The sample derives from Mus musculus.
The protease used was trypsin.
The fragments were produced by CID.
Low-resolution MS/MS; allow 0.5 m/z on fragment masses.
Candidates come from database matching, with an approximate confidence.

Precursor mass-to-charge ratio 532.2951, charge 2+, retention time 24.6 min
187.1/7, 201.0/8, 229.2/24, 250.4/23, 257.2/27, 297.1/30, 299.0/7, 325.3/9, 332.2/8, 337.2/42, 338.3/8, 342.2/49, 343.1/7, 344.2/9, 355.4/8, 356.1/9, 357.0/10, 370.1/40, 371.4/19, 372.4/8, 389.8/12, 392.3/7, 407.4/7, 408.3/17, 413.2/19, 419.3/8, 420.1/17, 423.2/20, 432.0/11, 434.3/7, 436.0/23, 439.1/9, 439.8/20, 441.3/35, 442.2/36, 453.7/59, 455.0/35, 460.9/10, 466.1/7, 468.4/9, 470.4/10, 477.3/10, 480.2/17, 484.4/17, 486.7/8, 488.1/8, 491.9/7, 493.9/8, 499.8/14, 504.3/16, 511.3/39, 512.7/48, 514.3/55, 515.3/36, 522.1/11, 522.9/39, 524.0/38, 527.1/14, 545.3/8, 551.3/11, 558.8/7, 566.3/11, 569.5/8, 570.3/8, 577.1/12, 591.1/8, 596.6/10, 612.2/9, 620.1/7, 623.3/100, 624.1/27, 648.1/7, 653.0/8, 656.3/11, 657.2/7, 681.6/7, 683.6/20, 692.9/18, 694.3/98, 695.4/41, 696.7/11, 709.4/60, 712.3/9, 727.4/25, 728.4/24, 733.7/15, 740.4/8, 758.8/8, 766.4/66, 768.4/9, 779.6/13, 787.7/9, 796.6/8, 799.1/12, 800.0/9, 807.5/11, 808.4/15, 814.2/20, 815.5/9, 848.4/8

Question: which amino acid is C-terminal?
It is lysine (K).

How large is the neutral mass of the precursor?
The expression (m/z − 1.00728) × 2 evaluates to 1062.576 Da.

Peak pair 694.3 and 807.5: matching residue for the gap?
gap=113.2; residue=leucine or isoleucine (L/I); residue mass=113.1

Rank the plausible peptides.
{"GAGAIAGASASPK[Label:13C(6)]": "99%"}

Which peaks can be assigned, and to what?
337.2,y3
408.3,y4
566.3,y6
623.3,y7
694.3,y8
807.5,y9
439.8,y10²⁺
468.4,y11²⁺
257.2,b4
370.1,b5
441.3,b6
656.3,b9
727.4,b10
480.2,b7-H2O
551.3,b8-H2O
709.4,b10-H2O
342.2,a5
522.9,precursor-H2O²⁺
695.4,y8 13C